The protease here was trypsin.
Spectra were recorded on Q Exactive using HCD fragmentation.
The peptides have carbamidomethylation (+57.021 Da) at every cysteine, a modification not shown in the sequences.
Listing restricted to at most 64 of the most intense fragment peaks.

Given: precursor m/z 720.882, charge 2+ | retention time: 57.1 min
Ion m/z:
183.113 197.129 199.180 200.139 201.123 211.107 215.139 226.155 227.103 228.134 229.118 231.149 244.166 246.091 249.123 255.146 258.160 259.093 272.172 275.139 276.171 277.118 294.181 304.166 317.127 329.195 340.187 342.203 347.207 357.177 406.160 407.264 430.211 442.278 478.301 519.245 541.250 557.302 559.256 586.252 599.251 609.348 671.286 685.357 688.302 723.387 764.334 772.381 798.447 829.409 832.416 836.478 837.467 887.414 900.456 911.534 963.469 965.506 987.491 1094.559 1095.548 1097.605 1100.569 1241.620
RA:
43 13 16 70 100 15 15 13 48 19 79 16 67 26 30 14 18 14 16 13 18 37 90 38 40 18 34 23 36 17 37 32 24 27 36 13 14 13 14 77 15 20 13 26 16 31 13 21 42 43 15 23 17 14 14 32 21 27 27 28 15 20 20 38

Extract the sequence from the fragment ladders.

At charge 2+, a precursor m/z of 720.882 gives a neutral mass of 1439.749 Da.

The y ions, taken from the C-terminus, build up from water plus a proton (19.018):
y2 294.181: +275.163 = a gap that may be F + K (this step gives no order)
y3 407.264: +113.083 = L/I
y4 478.301: +71.037 = A
y5 609.348: +131.047 = M
y6 723.387: +114.039 = N
y7 836.478: +113.091 = L/I
y8 965.506: +129.028 = E
y9 1094.559: +129.053 = E
y10 1241.620: +147.061 = F
Last y -> MH+ (whole peptide): 199.14 = a gap that may be A + K (this step gives no order)

Reading from the N-terminal end, the b series starts at a proton (1.007):
b2 200.139: +199.132 = a gap that may be A + K (this step gives no order)
b3 347.207: +147.068 = F
b ion 832.416: +485.209 = a stretch that the mass alone does not identify
b ion 963.469: +131.053 = M

These singly charged ions give only part of the sequence: [gap 199.132]FEELNMAL[gap 275.163]. L stands for leucine or isoleucine, which have the same mass.

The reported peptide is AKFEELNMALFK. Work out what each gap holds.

AK weighs 199.132, for the gap of 199.132.
FK weighs 275.163, for the gap of 275.163.
Calculated mass 1439.748 Da; observed 1439.749 Da.

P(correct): 0.99
Annotation:
  294.181 y2
  407.264 y3
  478.301 y4
  609.348 y5
  723.387 y6
  836.478 y7
  965.506 y8
  1094.559 y9
  1241.620 y10
  685.357 y11^2
  200.139 b2
  347.207 b3
  832.416 b7
  963.469 b8
  276.171 y2-18
  183.113 b2-17
  329.195 b3-18
  317.127 int NMA
  357.177 int ELN
  406.160 int FEE
  430.211 int LNMA
  519.245 int FEEL
Another precursor seems to contribute: QSEWLIQDVAPR (2+, m/z 721.38): y2 272.172, y4 442.278, y5 557.302, y7 798.447, y8 911.534, y9 1097.605